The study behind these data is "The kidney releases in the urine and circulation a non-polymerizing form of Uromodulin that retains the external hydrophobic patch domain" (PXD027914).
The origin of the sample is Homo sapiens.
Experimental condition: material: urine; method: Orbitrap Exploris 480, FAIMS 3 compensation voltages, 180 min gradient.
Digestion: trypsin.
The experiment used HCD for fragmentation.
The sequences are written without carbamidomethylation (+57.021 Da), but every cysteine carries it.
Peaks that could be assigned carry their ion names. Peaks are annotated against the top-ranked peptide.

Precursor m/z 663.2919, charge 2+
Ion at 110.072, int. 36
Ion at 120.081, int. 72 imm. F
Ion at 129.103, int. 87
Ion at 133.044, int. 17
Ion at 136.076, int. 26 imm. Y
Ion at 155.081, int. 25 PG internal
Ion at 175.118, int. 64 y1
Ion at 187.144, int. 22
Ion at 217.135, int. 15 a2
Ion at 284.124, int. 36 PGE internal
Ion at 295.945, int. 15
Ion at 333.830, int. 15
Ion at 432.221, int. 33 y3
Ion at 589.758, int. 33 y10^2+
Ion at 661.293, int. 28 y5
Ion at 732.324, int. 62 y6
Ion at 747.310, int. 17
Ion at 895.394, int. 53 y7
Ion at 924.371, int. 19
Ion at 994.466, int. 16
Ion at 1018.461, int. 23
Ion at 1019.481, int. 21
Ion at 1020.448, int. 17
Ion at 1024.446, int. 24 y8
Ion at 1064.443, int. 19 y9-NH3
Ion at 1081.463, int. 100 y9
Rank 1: FPGEYANDQER
Probability: 99%
Runners-up: none in contention
Mods: none | Elemental formula: C57H80N16O21 | Monoisotopic mass: 1324.5684 Da | Matched intensity: 66% | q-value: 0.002 | Organism: Homo sapiens | Precursor neutral mass: 1324.569 Da